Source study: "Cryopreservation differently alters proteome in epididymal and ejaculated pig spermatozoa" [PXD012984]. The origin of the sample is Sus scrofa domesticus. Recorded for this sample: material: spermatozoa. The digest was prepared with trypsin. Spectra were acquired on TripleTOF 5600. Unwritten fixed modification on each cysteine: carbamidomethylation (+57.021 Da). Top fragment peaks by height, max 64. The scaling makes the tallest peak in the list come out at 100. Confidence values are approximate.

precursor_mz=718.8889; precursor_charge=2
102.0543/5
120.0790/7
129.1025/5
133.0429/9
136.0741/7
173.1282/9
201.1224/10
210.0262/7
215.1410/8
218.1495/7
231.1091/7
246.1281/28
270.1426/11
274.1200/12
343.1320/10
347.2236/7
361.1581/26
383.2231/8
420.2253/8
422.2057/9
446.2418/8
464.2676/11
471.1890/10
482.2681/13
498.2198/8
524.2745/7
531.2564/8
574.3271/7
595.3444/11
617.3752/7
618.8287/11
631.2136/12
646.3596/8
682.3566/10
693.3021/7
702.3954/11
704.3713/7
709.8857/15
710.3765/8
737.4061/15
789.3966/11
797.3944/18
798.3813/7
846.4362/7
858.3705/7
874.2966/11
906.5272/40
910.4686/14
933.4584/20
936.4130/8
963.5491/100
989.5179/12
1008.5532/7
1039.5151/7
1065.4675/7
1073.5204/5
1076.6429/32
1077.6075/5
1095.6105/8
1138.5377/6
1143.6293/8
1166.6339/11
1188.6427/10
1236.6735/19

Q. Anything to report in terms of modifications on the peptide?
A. Negative.

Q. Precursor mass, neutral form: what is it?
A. With 1.00728 as the proton mass, (m/z − 1.00728) × 2 = 1435.763 Da.

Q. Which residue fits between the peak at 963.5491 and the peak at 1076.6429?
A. The match is leucine or isoleucine (L/I): gap 113.0938, residue mass 113.0841.

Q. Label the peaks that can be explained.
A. 218.1495 is y2 +AK, 482.2681 is y4 +YT, 595.3444 is y5 +I, 906.5272 is y8 +PTL, 963.5491 is y9 +G, 1076.6429 is y10 +L, 1236.6735 is y11 +C, 618.8287 is y11 2+, 201.1224 is b2 +SL, 361.1581 is b3 +C, 531.2564 is b5 +LG, 129.1025 is y1-H2O, 173.1282 is a2, 709.8857 is precursor-H2O 2+, 710.3765 is precursor-NH3 2+, 246.1281 is int LC-CO, 274.1200 is int LC, 133.0429 is immonium C(cam), 136.0741 is immonium Y

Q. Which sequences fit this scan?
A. SLCLGPTLIYTAK
ID confidence: 0.90
Other possibilities: nothing close

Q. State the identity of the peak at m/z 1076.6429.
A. The peak at m/z 1076.6429 is y10: the last 10 residues (LGPTLIYTAK), charge 1+.

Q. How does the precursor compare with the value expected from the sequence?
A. The mass error is -7.8 ppm, as the calculated m/z is 718.8945.

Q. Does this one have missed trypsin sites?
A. No.

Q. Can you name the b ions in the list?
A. b2, b3 and b5.